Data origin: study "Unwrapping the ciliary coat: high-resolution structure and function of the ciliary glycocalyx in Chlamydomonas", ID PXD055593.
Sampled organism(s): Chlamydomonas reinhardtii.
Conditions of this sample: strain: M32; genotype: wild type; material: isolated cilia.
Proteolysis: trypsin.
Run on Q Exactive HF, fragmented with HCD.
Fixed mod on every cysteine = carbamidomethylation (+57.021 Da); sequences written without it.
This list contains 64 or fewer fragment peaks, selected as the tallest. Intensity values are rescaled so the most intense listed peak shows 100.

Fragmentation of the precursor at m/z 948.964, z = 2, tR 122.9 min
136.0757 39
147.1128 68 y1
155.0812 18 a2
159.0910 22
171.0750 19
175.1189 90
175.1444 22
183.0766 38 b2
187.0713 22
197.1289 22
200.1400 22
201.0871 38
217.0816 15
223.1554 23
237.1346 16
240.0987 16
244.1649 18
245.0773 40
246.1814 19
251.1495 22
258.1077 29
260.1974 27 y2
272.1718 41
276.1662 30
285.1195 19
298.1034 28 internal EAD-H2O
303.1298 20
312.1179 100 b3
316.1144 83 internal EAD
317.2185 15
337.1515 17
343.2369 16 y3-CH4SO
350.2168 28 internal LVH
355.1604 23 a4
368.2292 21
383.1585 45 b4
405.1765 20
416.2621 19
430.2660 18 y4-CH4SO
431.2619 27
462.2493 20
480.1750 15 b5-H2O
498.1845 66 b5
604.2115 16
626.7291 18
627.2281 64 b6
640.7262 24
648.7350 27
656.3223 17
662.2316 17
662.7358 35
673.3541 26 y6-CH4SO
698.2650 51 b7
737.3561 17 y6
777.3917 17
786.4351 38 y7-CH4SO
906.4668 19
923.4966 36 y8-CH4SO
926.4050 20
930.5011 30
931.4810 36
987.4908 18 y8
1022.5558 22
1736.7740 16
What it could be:
#1 (pyro)-QAEADEALVHIQDSM(ox)LK | very high
Modifications: cyclisation to pyroglutamate on the N-terminus and oxidation on M15
Chemical formula: C80H129N21O30S
Monoisotopic mass: 1895.8935 Da
Intensity explained: 44%
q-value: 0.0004
Order not fixed by the main ion series: Q1-A2, L8-V9, H10-I11, Q12-M15